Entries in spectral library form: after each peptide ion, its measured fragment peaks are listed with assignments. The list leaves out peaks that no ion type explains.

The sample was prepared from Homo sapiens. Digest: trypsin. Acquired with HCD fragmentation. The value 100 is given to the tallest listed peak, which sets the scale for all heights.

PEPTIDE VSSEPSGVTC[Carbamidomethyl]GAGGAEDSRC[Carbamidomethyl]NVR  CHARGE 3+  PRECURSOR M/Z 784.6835
169.098	3	b2-H2O
175.119	2	y1
187.108	3	b2
199.072	3	int SE-H2O
217.081	3	int SE
256.129	14	b3-H2O
385.175	3	b4-H2O
396.202	3	y6++
403.182	2	b4
610.778	2	y11++
674.815	3	y13++
754.822	9	y14++
791.391	9	y6
805.348	32	y15++
883.393	14	y17++
926.905	11	y18++
966.422	7	y19-H2O++
975.431	100	y19++
1083.471	10	y21++
1083.970	18	y21++ M+1
1118.486	2	y22-NH3++
1126.979	3	y22++
Est. probability: 99%

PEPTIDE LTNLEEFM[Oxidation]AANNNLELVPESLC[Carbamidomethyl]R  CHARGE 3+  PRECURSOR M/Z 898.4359
102.055	5	Imm-E
120.081	18	Imm-F
173.129	5	int SL-CO
175.120	15	y1
187.144	7	a2
197.128	11	b2-H2O
199.108	5	int PE-CO
200.139	8	int NL-CO
201.124	7	int SL
215.140	8	b2
216.098	6	int TN
227.102	7	int PE
228.135	6	int NL
229.093	5	int NN
243.132	8	int LE
311.171	6	b3-H2O
314.134	5	int PES
329.181	9	b3
357.176	5	int NLE
381.183	10	y6++
535.265	17	y4
571.305	5	b5
664.303	7	y5
744.335	5	y6-NH3
761.360	100	y6
860.432	14	y7
973.515	18	y8
1102.552	15	y9
1215.629	5	y10
Est. probability: 99%

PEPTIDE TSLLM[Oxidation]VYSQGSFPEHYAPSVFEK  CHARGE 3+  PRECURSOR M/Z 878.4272
185.093	14	int PS
258.147	15	y2-H2O
261.127	21	int LM[Oxidation]
284.161	100	b3-H2O
302.172	21	b3
423.223	22	y3
643.349	24	b6-H2O
706.380	82	y6
777.414	35	y7
797.883	22	y14++
905.424	19	y16++
986.959	79	y17++
1036.504	33	y18++
1077.541	35	y9
1078.513	25	b10-H2O
1110.005	35	y19++
1303.633	83	y11
Est. probability: 99%

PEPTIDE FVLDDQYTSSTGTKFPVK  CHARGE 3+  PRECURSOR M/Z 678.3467
120.081	62	Imm-F
129.102	5	y1-H2O
130.087	2	y1-NH3
136.076	8	Imm-Y
147.113	6	y1
219.150	100	a2
229.118	6	int LD
244.094	6	int DQ
247.145	42	b2
343.235	22	y3
344.146	5	int LDD
359.119	5	int DDQ
472.204	5	int LDDQ
490.303	10	y4
576.817	5	y11++
618.399	2	y5
658.353	6	y12++
713.864	8	y13-NH3++
722.381	6	y13++
776.466	8	y7
779.889	12	y14++
828.897	4	y15-NH3++
837.408	22	y15++
877.516	8	y8
884.940	5	y16-H2O++
885.446	9	y16-H2O++ M+1
893.949	69	y16++
943.477	3	y17++
964.554	9	y9
1051.581	17	y10
1152.627	22	y11
1315.697	13	y12
Est. probability: 99%

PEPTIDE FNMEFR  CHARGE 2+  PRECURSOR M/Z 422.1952
120.082	100	Imm-F
158.093	3	y1-NH3
175.119	10	y1
234.124	4	a2
245.093	8	b2-NH3
262.120	13	b2
305.162	6	y2-NH3
322.189	37	y2
376.135	3	b3-NH3
433.220	3	y3-H2O
451.232	18	y3
582.273	43	y4
679.289	30	y5-NH3
696.316	39	y5
Est. probability: 99%